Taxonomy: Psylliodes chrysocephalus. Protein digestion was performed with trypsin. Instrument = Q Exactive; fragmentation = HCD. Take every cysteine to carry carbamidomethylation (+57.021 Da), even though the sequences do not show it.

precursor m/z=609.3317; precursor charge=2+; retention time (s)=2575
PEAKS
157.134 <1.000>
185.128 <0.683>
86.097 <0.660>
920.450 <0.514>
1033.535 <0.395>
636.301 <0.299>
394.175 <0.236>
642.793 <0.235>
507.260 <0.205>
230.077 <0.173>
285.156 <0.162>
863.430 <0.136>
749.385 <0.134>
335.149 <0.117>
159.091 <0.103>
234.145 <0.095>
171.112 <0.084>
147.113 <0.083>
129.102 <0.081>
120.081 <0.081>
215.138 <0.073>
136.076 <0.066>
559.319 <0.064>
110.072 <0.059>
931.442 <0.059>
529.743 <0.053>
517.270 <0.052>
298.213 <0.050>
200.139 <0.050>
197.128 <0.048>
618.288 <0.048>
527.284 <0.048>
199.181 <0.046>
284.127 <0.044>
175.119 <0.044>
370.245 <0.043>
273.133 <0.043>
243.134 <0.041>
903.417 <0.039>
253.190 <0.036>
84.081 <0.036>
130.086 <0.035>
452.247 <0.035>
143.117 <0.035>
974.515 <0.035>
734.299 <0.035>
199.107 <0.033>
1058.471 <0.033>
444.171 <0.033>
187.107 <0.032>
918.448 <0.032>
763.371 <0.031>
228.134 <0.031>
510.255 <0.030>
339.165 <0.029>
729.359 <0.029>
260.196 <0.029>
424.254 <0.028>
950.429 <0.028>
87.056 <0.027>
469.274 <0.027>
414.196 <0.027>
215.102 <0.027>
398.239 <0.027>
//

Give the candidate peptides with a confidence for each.
1. AILGNIELCSK (99%)

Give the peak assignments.
y1 at 147.11 | y2 at 234.15 | y3 at 394.18 | y4 at 507.26 | y5 at 636.30 | y6 at 749.39 | y7 at 863.43 | y8 at 920.45 | y9 at 1033.54 | y9²⁺ at 517.27 | b2 at 185.13 | b3 at 298.21 | b5 at 469.27 | y1-H2O at 129.10 | y1-NH3 at 130.09 | y5-H2O at 618.29 | y8-NH3 at 903.42 | b5-NH3 at 452.25 | a2 at 157.13 | int LG-CO at 143.12 | int LG at 171.11 | int NI-CO at 200.14 | int IE-CO at 215.14 | int NI at 228.13 | int IE at 243.13 | int LGN at 285.16 | int ILGN at 398.24 | int GNIE at 414.20 | K-NH3 immonium at 84.08 | L/I immonium at 86.10 | N immonium at 87.06